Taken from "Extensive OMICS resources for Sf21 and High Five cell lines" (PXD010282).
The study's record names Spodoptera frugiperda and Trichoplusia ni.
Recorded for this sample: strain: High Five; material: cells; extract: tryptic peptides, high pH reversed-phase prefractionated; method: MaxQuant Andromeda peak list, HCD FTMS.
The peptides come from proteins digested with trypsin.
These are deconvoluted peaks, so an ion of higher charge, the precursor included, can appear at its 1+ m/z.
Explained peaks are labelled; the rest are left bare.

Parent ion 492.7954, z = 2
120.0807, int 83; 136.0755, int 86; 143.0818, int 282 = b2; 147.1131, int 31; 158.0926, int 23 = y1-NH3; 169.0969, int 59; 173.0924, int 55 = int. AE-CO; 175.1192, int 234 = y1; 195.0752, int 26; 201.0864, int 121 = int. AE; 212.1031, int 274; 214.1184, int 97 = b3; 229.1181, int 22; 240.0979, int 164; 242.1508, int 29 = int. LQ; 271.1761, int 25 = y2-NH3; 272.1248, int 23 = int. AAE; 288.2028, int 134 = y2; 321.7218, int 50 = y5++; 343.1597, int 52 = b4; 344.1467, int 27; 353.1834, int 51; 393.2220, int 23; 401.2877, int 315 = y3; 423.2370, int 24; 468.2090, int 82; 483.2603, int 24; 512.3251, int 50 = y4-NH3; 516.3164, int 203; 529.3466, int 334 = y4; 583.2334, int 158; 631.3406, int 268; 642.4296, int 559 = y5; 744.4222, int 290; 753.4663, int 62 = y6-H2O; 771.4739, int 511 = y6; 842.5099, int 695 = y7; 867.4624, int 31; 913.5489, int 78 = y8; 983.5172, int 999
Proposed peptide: AAAELQLLR, probability 99%
PTMs: none; Elemental formula: C43H77N13O13; Mass error: -0.1 ppm; Bonds covered: 8 of 8; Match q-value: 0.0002